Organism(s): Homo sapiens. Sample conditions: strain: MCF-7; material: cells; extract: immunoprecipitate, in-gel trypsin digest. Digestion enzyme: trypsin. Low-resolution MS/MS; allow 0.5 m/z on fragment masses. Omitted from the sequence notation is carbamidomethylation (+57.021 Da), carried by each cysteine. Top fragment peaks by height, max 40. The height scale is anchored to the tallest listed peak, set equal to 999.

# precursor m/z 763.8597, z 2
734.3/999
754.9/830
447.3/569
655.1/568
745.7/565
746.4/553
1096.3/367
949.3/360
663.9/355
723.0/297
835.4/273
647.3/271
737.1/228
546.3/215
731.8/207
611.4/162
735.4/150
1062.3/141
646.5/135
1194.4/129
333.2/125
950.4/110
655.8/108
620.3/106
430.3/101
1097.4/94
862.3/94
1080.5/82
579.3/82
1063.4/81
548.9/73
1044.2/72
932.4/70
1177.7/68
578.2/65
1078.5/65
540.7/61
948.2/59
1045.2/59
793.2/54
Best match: LSSE(+14.02)M(+15.99)NTSTVNSAR (fairly high, 90%)
Monoisotopic mass: 1525.7042 Da
Explained intensity: 62%
Bond coverage: 10 of 13
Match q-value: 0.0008
Protein: Lamin-B1 (LMNB1, P20700)
Neutral mass: 1525.705 Da
Residues the ladder does not order: L1-S2, S12-R14
Annotation: 333.2 y3+ | 447.3 y4+ | 546.3 y5+ | 548.9 y10++ | 578.2 b5+ | 611.4 y11-H2O++ | 620.3 y11++ | 647.3 y6+ | 663.9 y12++ | 734.3 y7+ | 735.4 y7+ iso1 | 754.9 parent-H2O++ | 793.2 b7+ | 835.4 y8+ | 862.3 b8-H2O+ | 932.4 y9-NH3+ | 949.3 y9+ | 950.4 y9+ iso1 | 1078.5 y10-H2O+ | 1080.5 b10+ | 1096.3 y10+ | 1097.4 y10+ iso1 | 1194.4 b11+